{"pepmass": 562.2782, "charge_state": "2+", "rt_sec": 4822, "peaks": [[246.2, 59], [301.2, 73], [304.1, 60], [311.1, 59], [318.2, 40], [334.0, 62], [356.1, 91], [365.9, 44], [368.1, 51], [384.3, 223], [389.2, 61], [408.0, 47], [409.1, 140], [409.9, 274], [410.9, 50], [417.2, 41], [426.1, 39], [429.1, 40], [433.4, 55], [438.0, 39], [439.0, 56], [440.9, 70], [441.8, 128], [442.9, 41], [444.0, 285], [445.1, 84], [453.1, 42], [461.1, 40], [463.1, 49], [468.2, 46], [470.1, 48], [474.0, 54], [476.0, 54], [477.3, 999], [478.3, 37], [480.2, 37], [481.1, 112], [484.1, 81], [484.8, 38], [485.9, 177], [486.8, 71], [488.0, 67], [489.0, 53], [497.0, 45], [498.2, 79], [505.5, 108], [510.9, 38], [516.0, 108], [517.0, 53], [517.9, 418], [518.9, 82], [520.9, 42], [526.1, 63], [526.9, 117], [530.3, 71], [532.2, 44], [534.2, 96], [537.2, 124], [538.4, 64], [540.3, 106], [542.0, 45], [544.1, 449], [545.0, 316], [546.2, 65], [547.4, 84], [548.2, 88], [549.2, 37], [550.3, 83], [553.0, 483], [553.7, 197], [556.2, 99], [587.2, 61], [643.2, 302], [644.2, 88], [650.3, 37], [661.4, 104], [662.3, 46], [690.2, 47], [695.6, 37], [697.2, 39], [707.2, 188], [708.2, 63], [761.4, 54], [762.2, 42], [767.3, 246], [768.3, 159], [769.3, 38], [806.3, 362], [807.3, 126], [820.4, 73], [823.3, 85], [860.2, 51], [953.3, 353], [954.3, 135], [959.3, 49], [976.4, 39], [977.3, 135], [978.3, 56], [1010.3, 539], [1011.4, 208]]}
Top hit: LGFM[Dioxidation]SFYVK
ID confidence: 0.90
Molecular formula: C54H78N10O14S
Calculated monoisotopic mass: 1122.5420 Da
Explained intensity: 38%
Source protein: Dihydrolipoyllysine-residue succinyltransferase component of 2-oxoglutarate dehydrogenase complex (sucB, P0AFG7)
Protein's organism: Escherichia coli
Residues whose order the peaks leave open: none
Peaks accounted for: 246.2 is y2, 318.2 is b3, 409.1 is y3, 463.1 is b4-H2O, 477.3 is y7++, 481.1 is b4, 553.0 is precursor-H2O++, 556.2 is y4, 643.2 is y5, 644.2 is y5 13C, 697.2 is b6-H2O, 806.3 is y6, 807.3 is y6 13C, 860.2 is b7-H2O, 953.3 is y7, 954.3 is y7 13C, 959.3 is b8-H2O, 977.3 is b8, 978.3 is b8 13C, 1010.3 is y8, 1011.4 is y8 13C

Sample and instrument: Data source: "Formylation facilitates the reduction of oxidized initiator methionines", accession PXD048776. Sample from Escherichia coli. Sample conditions: method: C18 nanoLC, Orbitrap Fusion Lumos, positive mode, DDA CID. The proteins had been digested by trypsin. The technique used to fragment the peptides was CID. Fragment m/z values are accurate only to about 0.5.